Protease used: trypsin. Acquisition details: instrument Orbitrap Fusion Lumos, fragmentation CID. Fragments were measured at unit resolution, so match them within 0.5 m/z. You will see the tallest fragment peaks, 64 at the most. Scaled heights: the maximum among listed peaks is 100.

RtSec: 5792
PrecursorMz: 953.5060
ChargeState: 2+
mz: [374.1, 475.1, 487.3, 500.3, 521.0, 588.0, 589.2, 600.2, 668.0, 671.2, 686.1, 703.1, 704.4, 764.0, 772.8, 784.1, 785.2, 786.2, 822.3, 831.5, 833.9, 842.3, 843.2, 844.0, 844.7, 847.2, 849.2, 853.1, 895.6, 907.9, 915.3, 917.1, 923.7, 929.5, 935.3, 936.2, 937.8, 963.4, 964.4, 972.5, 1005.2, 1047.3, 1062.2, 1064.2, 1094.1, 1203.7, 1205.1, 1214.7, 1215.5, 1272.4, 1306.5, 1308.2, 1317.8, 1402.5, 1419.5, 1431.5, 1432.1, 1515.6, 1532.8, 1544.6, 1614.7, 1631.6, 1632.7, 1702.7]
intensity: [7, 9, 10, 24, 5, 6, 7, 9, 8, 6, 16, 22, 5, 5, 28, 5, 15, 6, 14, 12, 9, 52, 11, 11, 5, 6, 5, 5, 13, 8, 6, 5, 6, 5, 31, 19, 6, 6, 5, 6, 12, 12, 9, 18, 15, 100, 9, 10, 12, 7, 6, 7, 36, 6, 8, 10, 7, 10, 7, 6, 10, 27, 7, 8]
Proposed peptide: DFVLNNPTYGGQILVAGK [0.99]
Chemical formula: C87H136N22O26; Theoretical neutral mass: 1904.9996 Da; Mass error: -1.1 ppm; Explained intensity: 55%; Backbone bonds with an ion: 14 of 17; Observed mass: 1904.997 Da; Residues whose order the peaks leave open: P7-T8, G11-Q12, G17-K18
Interpreted peaks: 374.1 -> y4 | 487.3 -> y5 | 600.2 -> y6 | 785.2 -> y8 | 842.3 -> y9 | 1005.2 -> y10 | 1203.7 -> y12 | 1431.5 -> y14 | 1544.6 -> y15 | 772.8 -> y15^2+ | 822.3 -> y16^2+ | 895.6 -> y17^2+ | 475.1 -> b4 | 589.2 -> b5 | 703.1 -> b6 | 1064.2 -> b9 | 1306.5 -> b12 | 1419.5 -> b13 | 1631.6 -> b15 | 1702.7 -> b16 | 686.1 -> b6-NH3 | 1047.3 -> b9-NH3 | 1402.5 -> b13-NH3 | 786.2 -> y8 M+1 | 843.2 -> y9 M+1 | 1632.7 -> b15 M+1